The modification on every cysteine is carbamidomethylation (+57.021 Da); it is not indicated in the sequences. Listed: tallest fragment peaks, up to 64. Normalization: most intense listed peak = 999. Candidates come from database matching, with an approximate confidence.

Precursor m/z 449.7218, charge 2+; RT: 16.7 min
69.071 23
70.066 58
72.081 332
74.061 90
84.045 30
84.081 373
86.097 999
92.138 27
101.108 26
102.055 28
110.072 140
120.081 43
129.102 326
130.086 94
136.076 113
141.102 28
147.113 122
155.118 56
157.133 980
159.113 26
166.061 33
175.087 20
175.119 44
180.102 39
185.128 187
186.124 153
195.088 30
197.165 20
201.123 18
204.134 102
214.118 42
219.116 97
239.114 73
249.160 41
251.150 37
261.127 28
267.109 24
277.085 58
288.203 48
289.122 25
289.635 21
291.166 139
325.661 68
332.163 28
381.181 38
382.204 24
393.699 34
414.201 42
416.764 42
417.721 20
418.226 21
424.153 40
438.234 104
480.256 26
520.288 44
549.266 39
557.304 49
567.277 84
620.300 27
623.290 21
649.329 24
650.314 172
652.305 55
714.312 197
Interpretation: AIM[Oxidation]EFSGK [0.99]
Modifications: oxidation on M3; Chemical formula: C39H63N9O13S; Mass error: +2.7 ppm; Intensity explained: 70%; Cleavages seen: 7 of 7; Precursor neutral mass: 897.429 Da; Order not shown by the fragments: none
Assignments: 147.113 y1, 204.134 y2, 291.166 y3, 438.234 y4, 567.277 y5, 714.312 y6, 414.201 y7++, 185.128 b2, 332.163 b3, 129.102 y1-H2O, 130.086 y1-NH3, 186.124 y2-H2O, 549.266 y5-H2O, 650.314 y6-CH4SO, 382.204 y7-CH4SO++, 157.133 a2, 417.721 p-CH4SO++, 261.127 int. IM[Oxidation], 277.085 int. M[Oxidation]E, 424.153 int. M[Oxidation]EF, 84.045 imm(E-H2O), 84.081 imm(K-NH3), 86.097 imm(L/I), 101.108 imm(K), 102.055 imm(E), 120.081 imm(F), 418.226 p-CH4SO++ isotope

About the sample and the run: Sample conditions: organism: SEM1b microbial consortium (Ruminiclostridium thermocellum, Coprothermobacter proteolyticus, Methanothermobacter thermautotrophicus and others); material: cells from culture; medium: spruce cellulose medium; time: 23 h. Digest: trypsin. MS/MS on Q Exactive, fragmentation by HCD.